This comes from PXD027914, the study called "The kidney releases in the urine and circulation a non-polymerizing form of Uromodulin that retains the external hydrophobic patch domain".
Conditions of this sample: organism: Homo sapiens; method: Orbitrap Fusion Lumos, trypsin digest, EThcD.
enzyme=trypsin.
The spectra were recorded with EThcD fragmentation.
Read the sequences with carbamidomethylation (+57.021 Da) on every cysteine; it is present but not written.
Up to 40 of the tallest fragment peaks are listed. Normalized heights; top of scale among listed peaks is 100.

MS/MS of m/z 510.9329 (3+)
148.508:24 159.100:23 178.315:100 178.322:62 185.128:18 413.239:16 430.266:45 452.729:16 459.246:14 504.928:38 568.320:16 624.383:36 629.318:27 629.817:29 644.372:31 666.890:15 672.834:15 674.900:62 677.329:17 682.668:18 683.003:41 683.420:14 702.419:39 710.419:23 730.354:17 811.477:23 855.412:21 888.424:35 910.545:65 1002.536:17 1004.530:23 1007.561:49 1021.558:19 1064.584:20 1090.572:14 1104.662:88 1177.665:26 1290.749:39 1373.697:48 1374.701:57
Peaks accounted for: y3 +HFR at 459.246; y7++ at 452.729; z1 +R at 159.100; z7 at 888.424; z11++ at 672.834; c6 at 644.372; c9 +QMV at 1002.536; c12 +SHF at 1373.697; prec-H2O+++ at 504.928; c12 isotope at 1374.701
Candidate: LGSQLQQMVSHFR, fairly high, 95%
Modifications: none; Elemental formula: C66H107N21O19S; Monoisotopic mass: 1529.7773 Da; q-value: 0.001; Order not fixed by the main ion series: L1-G2, S3-Q6, Q7-V9, H11-F12